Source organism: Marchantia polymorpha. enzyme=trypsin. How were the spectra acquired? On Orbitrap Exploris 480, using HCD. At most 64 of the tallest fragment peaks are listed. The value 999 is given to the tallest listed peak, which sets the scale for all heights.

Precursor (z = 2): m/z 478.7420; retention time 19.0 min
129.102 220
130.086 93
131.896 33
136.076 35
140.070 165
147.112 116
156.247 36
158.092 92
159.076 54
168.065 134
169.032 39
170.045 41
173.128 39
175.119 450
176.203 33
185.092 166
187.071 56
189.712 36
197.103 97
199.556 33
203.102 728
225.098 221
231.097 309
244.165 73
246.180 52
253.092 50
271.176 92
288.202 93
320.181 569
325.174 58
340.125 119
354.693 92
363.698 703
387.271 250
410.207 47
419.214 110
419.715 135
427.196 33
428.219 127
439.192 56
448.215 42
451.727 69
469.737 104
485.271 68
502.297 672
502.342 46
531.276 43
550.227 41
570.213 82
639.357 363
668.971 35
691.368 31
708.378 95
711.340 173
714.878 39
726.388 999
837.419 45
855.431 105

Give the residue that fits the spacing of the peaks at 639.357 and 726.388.
Observed 87.031, residue mass 87.032, matched to serine (S).

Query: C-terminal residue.
That is arginine (R).

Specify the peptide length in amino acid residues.
Number of residues: 8.

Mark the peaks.
* 175.119 = y1 +R
* 288.202 = y2 +L
* 387.271 = y3 +V
* 502.297 = y4 +D
* 639.357 = y5 +H
* 320.181 = y5²⁺
* 726.388 = y6 +S
* 363.698 = y6²⁺
* 855.431 = y7 +E
* 428.219 = y7²⁺
* 231.097 = b2 +TE
* 570.213 = b5 +SHD
* 158.092 = y1-NH3
* 271.176 = y2-NH3
* 485.271 = y4-NH3
* 708.378 = y6-H2O
* 354.693 = y6-H2O²⁺
* 837.419 = y7-H2O
* 419.214 = y7-H2O²⁺
* 203.102 = a2
* 469.737 = parent-H2O²⁺
* 197.103 = SH-CO internal
* 225.098 = SH internal
* 253.092 = HD internal
* 340.125 = SHD internal
* 439.192 = SHDV internal

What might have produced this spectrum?
* TESHDVLR, probability 99%